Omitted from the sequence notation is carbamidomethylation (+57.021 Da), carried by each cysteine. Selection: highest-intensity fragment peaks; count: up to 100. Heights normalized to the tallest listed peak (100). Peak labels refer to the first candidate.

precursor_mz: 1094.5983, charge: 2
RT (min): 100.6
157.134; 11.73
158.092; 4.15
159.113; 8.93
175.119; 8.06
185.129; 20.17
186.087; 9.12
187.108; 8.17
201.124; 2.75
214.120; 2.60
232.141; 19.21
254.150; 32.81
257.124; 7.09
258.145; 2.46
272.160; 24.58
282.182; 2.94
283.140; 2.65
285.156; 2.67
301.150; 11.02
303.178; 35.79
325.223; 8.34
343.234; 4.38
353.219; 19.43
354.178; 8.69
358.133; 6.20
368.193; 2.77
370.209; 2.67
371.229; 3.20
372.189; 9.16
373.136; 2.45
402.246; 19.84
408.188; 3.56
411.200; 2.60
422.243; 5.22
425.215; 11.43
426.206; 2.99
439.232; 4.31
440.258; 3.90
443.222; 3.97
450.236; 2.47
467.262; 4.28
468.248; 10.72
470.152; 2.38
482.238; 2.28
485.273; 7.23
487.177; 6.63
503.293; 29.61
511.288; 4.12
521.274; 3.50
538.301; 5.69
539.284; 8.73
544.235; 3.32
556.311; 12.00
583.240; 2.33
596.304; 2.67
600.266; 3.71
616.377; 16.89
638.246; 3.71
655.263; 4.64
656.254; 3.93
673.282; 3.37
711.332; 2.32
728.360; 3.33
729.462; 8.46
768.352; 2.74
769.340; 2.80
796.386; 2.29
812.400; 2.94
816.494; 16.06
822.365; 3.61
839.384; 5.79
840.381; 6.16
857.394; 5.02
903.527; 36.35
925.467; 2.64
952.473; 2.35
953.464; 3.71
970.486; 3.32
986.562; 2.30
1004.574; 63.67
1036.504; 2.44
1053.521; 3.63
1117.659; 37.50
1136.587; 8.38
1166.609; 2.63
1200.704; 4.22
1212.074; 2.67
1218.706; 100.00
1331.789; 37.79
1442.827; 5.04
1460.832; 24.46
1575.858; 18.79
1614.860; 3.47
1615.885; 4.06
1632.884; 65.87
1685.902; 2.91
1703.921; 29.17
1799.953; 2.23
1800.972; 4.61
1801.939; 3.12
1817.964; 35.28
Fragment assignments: [(157.134, "a2"), (158.092, "y1-17"), (159.113, "int. SV-28"), (175.119, "y1"), (185.129, "b2"), (186.087, "int. NA"), (187.108, "int. SV"), (201.124, "int. LS"), (214.120, "int. VN"), (232.141, "y2"), (254.150, "b3-18"), (272.160, "b3"), (283.140, "int. SVN-18"), (285.156, "int. VNA"), (301.150, "int. SVN"), (303.178, "y3"), (343.234, "a4"), (353.219, "b4-18"), (358.133, "int. NAGD"), (371.229, "b4"), (372.189, "int. SVNA"), (373.136, "int. AGDE"), (402.246, "y4"), (467.262, "b5-18"), (468.248, "b5-17"), (485.273, "b5"), (503.293, "y5"), (538.301, "b6-18"), (539.284, "b6-17"), (556.311, "b6"), (596.304, "b7-17"), (616.377, "y6"), (711.332, "b8-17"), (728.360, "b8"), (729.462, "y7"), (816.494, "y8"), (839.384, "b9-18"), (840.381, "b9-17"), (857.394, "b9"), (903.527, "y9"), (952.473, "b10-18"), (953.464, "b10-17"), (970.486, "b10"), (986.562, "y10-18"), (1004.574, "y10"), (1053.521, "b11-18"), (1117.659, "y11"), (1166.609, "b12-18"), (1200.704, "y12-18"), (1218.706, "y12"), (1331.789, "y13"), (1442.827, "y14-18"), (1460.832, "y14"), (1575.858, "y15"), (1614.860, "y16-18"), (1632.884, "y16"), (1685.902, "b17"), (1703.921, "y17"), (1799.953, "y18-18"), (1817.964, "y18")]
Rank 1: ALSVNAGDEITLTSSLLTVAGR, confident
Modified residues: none
Chemical formula: C93H162N26O34
Calculated monoisotopic mass: 2187.1747 Da
Bond coverage: 20 of 21
From protein: Protein arginine N-methyltransferase domain-containing protein (MXAN_4412, Q1D440)
Taxon: Myxococcus xanthus
Stretches of unproven order: A1-L2

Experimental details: Sample source (organism): Myxococcus xanthus DK 1622. Sample conditions: strain: DK1622 derivative. Proteins were digested with trypsin. Measurements were performed with Q Exactive as the instrument.